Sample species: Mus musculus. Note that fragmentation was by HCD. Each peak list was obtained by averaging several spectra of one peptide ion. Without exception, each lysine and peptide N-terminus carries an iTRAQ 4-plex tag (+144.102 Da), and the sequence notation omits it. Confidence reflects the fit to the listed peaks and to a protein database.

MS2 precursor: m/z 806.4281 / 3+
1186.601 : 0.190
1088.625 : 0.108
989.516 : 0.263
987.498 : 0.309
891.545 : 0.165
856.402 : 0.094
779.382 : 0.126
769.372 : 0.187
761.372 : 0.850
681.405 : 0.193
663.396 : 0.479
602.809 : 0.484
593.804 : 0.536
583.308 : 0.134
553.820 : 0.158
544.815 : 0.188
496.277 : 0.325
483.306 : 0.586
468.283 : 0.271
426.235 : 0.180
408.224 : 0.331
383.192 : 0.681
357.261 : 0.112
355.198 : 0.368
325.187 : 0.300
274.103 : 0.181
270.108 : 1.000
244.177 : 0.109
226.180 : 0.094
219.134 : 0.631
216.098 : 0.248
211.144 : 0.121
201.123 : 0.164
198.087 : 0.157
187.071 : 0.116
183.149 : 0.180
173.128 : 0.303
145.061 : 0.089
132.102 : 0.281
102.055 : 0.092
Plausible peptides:
  VIGS(ph)PTPLNTLLPGDLLSGESI (good, 85%)
Mods: phosphorylation on S4 | Elemental formula: C102[13C]3H178N24[15N]O37P | Matched intensity: 60% | From protein: Trinucleotide repeat-containing gene 6C protein (Tnrc6c, Q3UHC0) | Residues: 1669-1690 | Residues whose order the peaks leave open: G3-T6, P7-L8, N9-L12, P13-E20
Assigned peaks: 102.055 is immonium E, 132.102 is y1, 201.123 is y2-H2O, 219.134 is y2, 244.177 is b1, 270.108 is internal PGD, 274.103 is internal SGE, 325.187 is internal PLN, 357.261 is b2, 383.192 is internal LPGD, 426.235 is internal TPLN, 483.306 is b4-H3PO4, 496.277 is internal PGDLL, 583.308 is internal PGDLLS, 681.405 is b6-H3PO4, 761.372 is b6-H2O, 779.382 is b6, 891.545 is b8-H3PO4, 987.498 is y10, 989.516 is b8, 1186.601 is b10-H2O